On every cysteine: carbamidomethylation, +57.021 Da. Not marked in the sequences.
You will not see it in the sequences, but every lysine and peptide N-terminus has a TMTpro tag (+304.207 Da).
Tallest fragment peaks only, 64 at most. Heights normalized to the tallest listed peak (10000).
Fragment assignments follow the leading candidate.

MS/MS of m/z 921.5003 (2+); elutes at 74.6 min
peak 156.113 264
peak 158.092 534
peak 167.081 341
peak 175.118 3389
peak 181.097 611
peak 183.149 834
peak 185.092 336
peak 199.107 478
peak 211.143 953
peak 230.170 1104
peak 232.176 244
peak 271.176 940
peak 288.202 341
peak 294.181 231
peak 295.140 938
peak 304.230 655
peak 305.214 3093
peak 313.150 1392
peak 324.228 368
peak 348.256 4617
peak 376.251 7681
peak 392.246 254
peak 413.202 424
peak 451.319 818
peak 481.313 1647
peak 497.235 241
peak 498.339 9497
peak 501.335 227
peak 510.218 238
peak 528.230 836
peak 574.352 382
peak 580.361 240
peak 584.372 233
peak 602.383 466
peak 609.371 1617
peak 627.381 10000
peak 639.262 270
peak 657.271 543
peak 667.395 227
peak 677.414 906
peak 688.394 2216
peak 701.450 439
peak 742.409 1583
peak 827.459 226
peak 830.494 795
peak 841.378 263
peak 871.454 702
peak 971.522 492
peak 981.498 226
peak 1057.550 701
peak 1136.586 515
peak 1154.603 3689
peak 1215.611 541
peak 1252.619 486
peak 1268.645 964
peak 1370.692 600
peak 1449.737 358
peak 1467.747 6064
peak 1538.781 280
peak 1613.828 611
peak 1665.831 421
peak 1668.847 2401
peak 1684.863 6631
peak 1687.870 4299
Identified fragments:
ion	m/z
y1+ +R	175.118
y2+ +L	288.202
y4+ +PL	498.339
y5+ +E	627.381
y6+ +D	742.409
y7+ +E	871.454
y9+ +SV	1057.550
y10+ +P	1154.603
y11+ +N	1268.645
b1+ +A	376.251
b3+ +PT	574.352
b4+ +N	688.394
b9+	1215.611
y1-NH3+	158.092
y2-NH3+	271.176
y4-NH3+	481.313
y5-H2O+	609.371
y10-H2O+	1136.586
a1+	348.256
internal PS-H2O	167.081
internal PT-H2O	181.097
internal PL-CO	183.149
internal PS	185.092
internal PT	199.107
internal PL	211.143
internal PTN-H2O	295.140
internal PTN	313.150
internal PLL	324.228
internal PSVE	413.202
internal PTNPS	497.235
internal PSVED	528.230
internal PSVEDE	657.271
cleaved tag	305.214
What it could be:
1. APTNPSVEDEPLLR	firm, 99%
PTMs: only the fixed ones; Calculated monoisotopic mass: 1840.9855 Da; Precursor mass error: +0.3 ppm; Share of listed intensity explained: 67%; Taxon: Mus musculus; Measured neutral mass: 1840.986 Da; Residues whose order the peaks leave open: P2-T3, S6-V7, P11-L12

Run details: The origin of the sample is Mus musculus. Recorded for this sample: material: chondrocytes; extract: total protein (unenriched); fraction: 03. The peptides come from proteins digested with trypsin. MS used: Orbitrap Fusion Lumos.